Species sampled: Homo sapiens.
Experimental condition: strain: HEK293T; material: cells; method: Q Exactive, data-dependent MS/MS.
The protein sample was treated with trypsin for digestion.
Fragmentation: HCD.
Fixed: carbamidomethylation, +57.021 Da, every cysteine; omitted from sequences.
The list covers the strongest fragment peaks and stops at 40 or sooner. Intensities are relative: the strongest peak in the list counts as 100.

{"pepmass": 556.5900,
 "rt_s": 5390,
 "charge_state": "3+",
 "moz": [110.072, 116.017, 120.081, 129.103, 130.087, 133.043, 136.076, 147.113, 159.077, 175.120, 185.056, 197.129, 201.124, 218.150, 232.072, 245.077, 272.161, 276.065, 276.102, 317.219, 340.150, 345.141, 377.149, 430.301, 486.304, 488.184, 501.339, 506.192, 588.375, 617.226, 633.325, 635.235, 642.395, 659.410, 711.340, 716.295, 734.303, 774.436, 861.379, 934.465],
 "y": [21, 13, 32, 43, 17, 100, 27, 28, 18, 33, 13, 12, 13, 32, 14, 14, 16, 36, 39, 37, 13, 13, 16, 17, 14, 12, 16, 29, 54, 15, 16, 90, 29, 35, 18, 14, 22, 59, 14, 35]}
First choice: M(+15.99)QTEEVCDASAIVAK (high)
Modified residues: oxidation on M1; Molecular formula: C67H114N18O27S2; Monoisotopic mass: 1666.7542 Da; Share of listed intensity explained: 74%; Bond coverage: 13 of 14; Protein: DENN domain-containing protein 4C (DENND4C, Q5VZ89); Organism: Homo sapiens; Precursor neutral mass: 1666.748 Da
Fragment matches: 129.103 [y1-H2O], 130.087 [y1-NH3], 133.043 [imm(C(cam))], 147.113 [y1], 159.077 [internal-AS], 201.124 [y2-NH3], 218.150 [y2], 272.161 [internal-SAI], 276.065 [internal-CD], 276.102 [b2], 317.219 [y3], 345.141 [internal-DASA], 377.149 [b3], 430.301 [y4], 488.184 [b4-H2O], 501.339 [y5], 506.192 [b4], 588.375 [y6], 617.226 [b5-H2O], 635.235 [b5], 659.410 [y7], 716.295 [b6-H2O], 734.303 [b6], 774.436 [y8], 934.465 [y9]